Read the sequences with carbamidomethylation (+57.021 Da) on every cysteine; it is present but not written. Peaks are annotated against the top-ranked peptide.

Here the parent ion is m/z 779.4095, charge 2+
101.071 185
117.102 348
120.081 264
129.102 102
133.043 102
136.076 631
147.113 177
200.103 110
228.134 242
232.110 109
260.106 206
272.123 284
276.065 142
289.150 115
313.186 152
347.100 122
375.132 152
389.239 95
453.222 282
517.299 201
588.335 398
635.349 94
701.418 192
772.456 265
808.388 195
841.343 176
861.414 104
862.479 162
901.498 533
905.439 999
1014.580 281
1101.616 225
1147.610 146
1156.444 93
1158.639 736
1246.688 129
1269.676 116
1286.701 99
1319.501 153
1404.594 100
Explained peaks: 147.113 = y1; 389.239 = y3; 517.299 = y5; 588.335 = y6; 701.418 = y7; 772.456 = y8; 901.498 = y9; 1014.580 = y10; 1101.616 = y11; 1158.639 = y12; 1286.701 = y13; 272.123 = b3; 129.102 = y1-H2O; 1269.676 = y13-NH3; 200.103 = AGA internal; 228.134 = VQ internal; 313.186 = AIAG internal; 101.071 = Q immonium
Putative peptide: GDVQGSIEAIAGALEK (very strong)
Elemental formula: C66H112N18O25
Explained intensity: 48%
Cleavages seen: 11 of 15
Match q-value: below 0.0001
Precursor neutral mass: 1556.804 Da

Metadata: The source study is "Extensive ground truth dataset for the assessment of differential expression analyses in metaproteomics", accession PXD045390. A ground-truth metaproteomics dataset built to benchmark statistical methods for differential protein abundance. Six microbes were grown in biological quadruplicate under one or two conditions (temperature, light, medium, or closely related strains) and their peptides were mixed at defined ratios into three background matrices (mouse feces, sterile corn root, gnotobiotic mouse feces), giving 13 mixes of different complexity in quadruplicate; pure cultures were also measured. Proteins were cut into peptides with trypsin. Spectra from Orbitrap Exploris 480, fragmentation method HCD.